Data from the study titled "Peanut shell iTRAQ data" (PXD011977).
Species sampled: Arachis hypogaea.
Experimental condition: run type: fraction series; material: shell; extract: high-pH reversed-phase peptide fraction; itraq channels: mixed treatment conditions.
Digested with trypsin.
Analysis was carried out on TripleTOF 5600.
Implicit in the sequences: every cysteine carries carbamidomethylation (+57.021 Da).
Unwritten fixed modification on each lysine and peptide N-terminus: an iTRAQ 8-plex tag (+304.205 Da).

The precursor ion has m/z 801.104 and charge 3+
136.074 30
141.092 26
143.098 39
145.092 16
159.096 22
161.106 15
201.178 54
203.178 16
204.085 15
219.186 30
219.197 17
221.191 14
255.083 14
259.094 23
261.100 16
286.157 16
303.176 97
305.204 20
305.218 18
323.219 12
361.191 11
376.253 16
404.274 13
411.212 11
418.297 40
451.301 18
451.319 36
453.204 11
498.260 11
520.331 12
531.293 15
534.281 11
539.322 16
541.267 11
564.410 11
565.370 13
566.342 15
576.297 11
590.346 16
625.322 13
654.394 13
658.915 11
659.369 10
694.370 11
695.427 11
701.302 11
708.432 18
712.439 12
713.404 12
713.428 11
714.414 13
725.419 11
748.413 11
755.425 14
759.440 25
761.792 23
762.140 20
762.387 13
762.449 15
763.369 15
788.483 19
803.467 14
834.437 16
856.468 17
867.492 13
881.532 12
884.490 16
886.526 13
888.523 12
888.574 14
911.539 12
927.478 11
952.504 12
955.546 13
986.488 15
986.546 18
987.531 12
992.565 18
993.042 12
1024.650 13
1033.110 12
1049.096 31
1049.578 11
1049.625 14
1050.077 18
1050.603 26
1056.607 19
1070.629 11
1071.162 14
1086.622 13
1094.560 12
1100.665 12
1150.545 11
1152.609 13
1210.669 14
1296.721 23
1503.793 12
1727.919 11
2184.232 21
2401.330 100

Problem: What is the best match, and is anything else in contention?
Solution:
1. IFFGDKVPNMILDQR	very strong, 99%

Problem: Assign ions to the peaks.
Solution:
  303.176 y2
  531.293 y4
  759.440 y10^2
  418.297 b1
  565.370 b2
  712.439 b3
  884.490 b5
  708.432 b7^2
  992.565 b12^2
  1050.077 b13^2
  286.157 y2-17
  534.281 y9-18^2